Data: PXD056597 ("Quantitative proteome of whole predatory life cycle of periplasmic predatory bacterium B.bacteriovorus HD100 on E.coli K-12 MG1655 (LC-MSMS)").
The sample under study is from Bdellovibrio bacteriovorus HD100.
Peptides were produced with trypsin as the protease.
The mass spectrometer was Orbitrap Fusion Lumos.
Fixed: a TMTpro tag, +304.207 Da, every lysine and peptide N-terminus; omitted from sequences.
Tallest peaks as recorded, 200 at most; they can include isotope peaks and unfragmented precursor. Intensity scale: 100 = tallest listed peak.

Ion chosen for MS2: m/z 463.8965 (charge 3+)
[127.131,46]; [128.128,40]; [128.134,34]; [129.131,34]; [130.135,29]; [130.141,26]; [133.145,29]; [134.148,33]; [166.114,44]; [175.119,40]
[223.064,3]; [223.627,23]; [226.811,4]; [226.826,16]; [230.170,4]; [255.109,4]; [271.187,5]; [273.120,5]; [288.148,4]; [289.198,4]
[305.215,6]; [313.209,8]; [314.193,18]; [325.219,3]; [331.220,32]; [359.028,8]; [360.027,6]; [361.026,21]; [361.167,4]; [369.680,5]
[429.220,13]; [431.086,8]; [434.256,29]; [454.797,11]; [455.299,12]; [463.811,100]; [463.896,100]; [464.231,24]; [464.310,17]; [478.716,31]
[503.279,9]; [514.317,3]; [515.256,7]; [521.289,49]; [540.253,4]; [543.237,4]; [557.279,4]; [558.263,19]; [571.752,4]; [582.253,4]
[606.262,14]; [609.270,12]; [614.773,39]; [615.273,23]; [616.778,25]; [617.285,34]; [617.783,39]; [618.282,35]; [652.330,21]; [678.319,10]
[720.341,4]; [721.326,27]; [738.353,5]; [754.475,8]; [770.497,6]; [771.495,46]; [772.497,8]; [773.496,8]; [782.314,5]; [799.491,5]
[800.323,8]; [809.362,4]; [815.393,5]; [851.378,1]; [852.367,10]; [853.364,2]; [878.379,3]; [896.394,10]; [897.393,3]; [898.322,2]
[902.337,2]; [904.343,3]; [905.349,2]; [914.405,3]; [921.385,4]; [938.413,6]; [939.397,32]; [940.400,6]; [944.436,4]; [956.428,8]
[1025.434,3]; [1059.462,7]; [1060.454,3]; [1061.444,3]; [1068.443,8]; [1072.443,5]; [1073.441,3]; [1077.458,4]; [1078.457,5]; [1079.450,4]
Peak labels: 175.119 is y1, 331.220 is y2, 166.114 is y2++, 223.627 is y3++, 288.148 is y4++, 738.353 is y5, 369.680 is y5++, 956.428 is y7, 478.716 is y7++, 434.256 is b1, 521.289 is b2, 652.330 is b3, 815.393 is b4, 944.436 is b5, 1059.462 is b6, 313.209 is y2-H2O, 314.193 is y2-NH3, 429.220 is y3-NH3, 557.279 is y4-H2O, 558.263 is y4-NH3, 720.341 is y5-H2O, 721.326 is y5-NH3, 361.167 is y5-NH3++, 851.378 is y6-H2O, 852.367 is y6-NH3, 938.413 is y7-H2O, 939.397 is y7-NH3, 503.279 is b2-H2O, 463.896 is prec+++, 305.215 is whole tag, 127.131 is reporter ion, 128.128 is reporter ion, 128.134 is reporter ion, 129.131 is reporter ion, 130.135 is reporter ion, 130.141 is reporter ion, 133.145 is reporter ion, 134.148 is reporter ion, 464.231 is prec+++ isotope, 853.364 is y6-NH3 isotope, 940.400 is y7-NH3 isotope
Suggested sequence: ESMYEDRR [very strong]
Modifications: only the fixed ones
Chemical formula: C51[13C]7H93N15[15N]2O20S
Theoretical neutral mass: 1388.6679 Da
Error: -0.2 ppm
Explained intensity: 57%
Cleavages seen: 7 of 7
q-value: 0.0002
Source protein: Methyl-accepting chemotaxis protein (Bd3092, Q6MIQ9)
Species: Bdellovibrio bacteriovorus